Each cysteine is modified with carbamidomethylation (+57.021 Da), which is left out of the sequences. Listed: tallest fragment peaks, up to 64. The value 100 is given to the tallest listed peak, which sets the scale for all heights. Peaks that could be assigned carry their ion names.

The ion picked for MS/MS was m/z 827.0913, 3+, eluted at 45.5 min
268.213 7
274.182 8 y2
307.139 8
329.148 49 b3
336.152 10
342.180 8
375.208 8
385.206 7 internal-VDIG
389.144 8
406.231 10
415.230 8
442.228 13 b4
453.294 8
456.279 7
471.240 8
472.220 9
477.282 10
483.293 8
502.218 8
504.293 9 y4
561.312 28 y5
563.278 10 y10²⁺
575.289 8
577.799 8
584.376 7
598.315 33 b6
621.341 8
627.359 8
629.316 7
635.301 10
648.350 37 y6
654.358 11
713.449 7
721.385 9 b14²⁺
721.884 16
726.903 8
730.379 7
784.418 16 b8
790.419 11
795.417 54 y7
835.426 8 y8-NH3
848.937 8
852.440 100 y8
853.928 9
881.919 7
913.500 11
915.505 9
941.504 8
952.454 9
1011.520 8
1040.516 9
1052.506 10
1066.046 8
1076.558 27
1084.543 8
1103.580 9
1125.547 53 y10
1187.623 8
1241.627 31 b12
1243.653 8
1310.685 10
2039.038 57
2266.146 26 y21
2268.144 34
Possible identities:
1) NVDIGVVSKEEAISWGFSGVMVR (secure)
PTMs: none
Chemical formula: C110H175N29O34S
Theoretical neutral mass: 2478.2577 Da
Mass error: -2.3 ppm
Backbone bonds with an ion: 14 of 22
Protein match: NADH-quinone oxidoreductase subunit D (nuoD, Q9A6X4)
Measured neutral mass: 2478.252 Da
Order taken from the database: N1-V2, G5-V6, V7-S8, K9-A12, V20-M21, V22-R23

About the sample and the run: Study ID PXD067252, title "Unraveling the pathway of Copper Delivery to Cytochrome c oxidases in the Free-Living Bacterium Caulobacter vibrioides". Species of origin: Caulobacter vibrioides NA1000. Conditions of this sample: strain: NA1000; material: whole cells. enzyme=trypsin. Instrument of acquisition: timsTOF Pro.